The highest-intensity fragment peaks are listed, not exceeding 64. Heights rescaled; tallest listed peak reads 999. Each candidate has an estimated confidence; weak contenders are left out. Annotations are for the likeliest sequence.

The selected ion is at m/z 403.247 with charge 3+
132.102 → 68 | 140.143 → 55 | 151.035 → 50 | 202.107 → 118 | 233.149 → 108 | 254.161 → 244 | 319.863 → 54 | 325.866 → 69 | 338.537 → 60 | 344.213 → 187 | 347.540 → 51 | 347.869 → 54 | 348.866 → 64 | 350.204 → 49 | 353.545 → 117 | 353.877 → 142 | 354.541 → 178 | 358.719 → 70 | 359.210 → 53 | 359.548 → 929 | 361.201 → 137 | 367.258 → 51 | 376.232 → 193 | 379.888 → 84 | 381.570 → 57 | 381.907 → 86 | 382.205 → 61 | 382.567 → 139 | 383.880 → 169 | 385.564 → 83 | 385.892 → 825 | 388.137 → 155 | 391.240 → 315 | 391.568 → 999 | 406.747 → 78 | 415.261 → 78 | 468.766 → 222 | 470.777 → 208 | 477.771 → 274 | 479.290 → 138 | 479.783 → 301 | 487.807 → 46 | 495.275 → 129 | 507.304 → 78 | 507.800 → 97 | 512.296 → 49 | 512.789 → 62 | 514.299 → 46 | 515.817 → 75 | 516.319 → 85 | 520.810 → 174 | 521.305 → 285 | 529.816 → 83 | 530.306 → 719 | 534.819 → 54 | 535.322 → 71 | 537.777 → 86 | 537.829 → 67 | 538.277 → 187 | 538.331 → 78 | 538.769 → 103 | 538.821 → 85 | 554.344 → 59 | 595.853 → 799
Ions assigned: y1 +L = 132.10; y2 +T = 233.15; y3 +Q = 361.20; b9++ = 538.82; b6-H2O++ = 358.72; b6-NH3++ = 359.21; b7-H2O++ = 415.26; b8-H2O++ = 479.29; b8-NH3++ = 479.78; b9-H2O++ = 529.82; b9-NH3++ = 530.31
Suggested sequence: QPRPVRIQTL (prob. 0.85)
Mods: none; Chemical formula: C53H94N18O14; Monoisotopic mass: 1206.7197 Da; Intensity explained: 17%; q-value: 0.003; Source protein: Zinc finger and BTB domain-containing protein 20 (ZBTB20, Q9HC78); Residues: 314-323; Taxon: Homo sapiens; Neutral mass: 1206.719 Da

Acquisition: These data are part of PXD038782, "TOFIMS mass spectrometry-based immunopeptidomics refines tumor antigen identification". Sample origin: Homo sapiens. No enzymatic digestion preceded the measurement of these peptides. Fragmentation method: CID.